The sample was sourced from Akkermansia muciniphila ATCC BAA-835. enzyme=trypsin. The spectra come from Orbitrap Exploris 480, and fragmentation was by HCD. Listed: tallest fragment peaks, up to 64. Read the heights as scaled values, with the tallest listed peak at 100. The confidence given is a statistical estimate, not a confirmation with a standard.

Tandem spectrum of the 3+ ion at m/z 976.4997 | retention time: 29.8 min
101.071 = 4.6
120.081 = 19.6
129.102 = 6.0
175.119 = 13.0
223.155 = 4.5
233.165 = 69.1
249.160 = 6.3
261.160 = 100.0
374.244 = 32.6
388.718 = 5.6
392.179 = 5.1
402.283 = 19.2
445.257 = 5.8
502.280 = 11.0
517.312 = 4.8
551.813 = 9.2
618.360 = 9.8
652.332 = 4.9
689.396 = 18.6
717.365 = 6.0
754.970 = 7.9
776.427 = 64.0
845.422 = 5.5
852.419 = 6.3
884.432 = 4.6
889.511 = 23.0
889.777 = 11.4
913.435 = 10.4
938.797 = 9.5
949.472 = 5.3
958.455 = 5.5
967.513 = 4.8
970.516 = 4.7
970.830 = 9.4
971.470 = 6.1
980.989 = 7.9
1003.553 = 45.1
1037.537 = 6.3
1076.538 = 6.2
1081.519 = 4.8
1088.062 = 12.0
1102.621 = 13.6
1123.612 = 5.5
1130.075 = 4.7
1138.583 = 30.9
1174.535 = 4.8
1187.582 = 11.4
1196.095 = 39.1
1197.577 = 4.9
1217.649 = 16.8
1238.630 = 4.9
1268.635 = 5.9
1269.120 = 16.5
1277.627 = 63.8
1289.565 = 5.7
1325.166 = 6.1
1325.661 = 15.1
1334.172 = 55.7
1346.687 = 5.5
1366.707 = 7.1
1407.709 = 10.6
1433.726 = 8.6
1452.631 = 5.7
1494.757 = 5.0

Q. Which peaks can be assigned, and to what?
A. 101.071 (Q immonium), 120.081 (F immonium), 175.119 (y1), 233.165 (a2), 261.160 (b2), 374.244 (b3), 388.718 (y7++), 392.179 (internal-LYD), 402.283 (y3), 445.257 (y8++), 502.280 (y9++), 517.312 (y4), 551.813 (y10++), 618.360 (y5), 652.332 (b5), 689.396 (y6), 717.365 (y13++), 776.427 (y7), 845.422 (y16++), 889.511 (y8), 889.777 (y24+++), 913.435 (b16++), 938.797 (y25+++), 967.513 (b8), 970.830 (precursor-NH3+++), 980.989 (y18++), 1003.553 (y9), 1037.537 (y19++), 1076.538 (b19++), 1088.062 (y20++), 1102.621 (y10), 1123.612 (b9), 1130.075 (y21-NH3++), 1138.583 (y21++), 1187.582 (y22-NH3++), 1196.095 (y22++), 1197.577 (b22-NH3++), 1217.649 (y11), 1238.630 (b10), 1268.635 (y23-H2O++), 1269.120 (y23-NH3++), 1277.627 (y23++), 1325.166 (y24-H2O++), 1325.661 (y24-NH3++), 1334.172 (y24++), 1346.687 (y12), 1366.707 (b12), 1407.709 (y25++), 1433.726 (y13), 1494.757 (b13)

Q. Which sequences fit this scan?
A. IFLYDTTLRDGAQSEDVNLSATDKVR
Certainty: 99%
Alternatives: nothing close